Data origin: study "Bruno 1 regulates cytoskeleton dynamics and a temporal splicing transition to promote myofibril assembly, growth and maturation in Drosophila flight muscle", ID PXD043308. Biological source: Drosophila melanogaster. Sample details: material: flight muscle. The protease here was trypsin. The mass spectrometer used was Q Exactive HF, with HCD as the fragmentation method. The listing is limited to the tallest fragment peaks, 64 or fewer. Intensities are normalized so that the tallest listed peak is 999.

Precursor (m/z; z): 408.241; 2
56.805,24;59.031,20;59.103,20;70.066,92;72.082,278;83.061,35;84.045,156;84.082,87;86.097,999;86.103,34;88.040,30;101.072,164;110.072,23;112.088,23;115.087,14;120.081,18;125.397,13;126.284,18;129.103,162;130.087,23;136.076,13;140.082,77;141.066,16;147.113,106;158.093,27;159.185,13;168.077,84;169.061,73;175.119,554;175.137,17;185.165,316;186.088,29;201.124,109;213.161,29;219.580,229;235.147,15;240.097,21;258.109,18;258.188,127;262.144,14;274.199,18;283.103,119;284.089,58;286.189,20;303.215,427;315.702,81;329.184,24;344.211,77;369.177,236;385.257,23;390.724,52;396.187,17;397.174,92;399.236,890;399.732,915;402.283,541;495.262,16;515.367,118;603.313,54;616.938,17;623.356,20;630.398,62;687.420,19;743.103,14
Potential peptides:
  QGDIVKR [99%]
Formula: C34H62N12O11; Calculated monoisotopic mass: 814.4661 Da; From protein: ATP synthase subunit alpha, mitochondrial (blw, P35381); Order taken from the database: none
Peak labels: {"86.097": "Imm-L/I", "399.732": "parent-NH3++", "399.236": "parent-H2O++", "175.119": "y1", "402.283": "y3", "303.215": "y2", "185.165": "int. IV-CO", "72.082": "Imm-V", "101.072": "a1", "84.045": "Imm-Q-NH3", "258.188": "y4++", "283.103": "b3-H2O", "515.367": "y4", "397.174": "b4-NH3", "84.082": "Imm-K-NH3", "168.077": "b2-H2O", "315.702": "y5++", "344.211": "y6++", "169.061": "b2-NH3", "630.398": "y5", "284.089": "b3-NH3", "88.040": "Imm-D", "186.088": "b2", "213.161": "int. IV", "158.093": "a2", "112.088": "Imm-R-NH3", "385.257": "y3-NH3", "286.189": "y2-NH3", "623.356": "b6-H2O", "687.420": "y6", "396.187": "b4-H2O", "495.262": "b5-H2O"}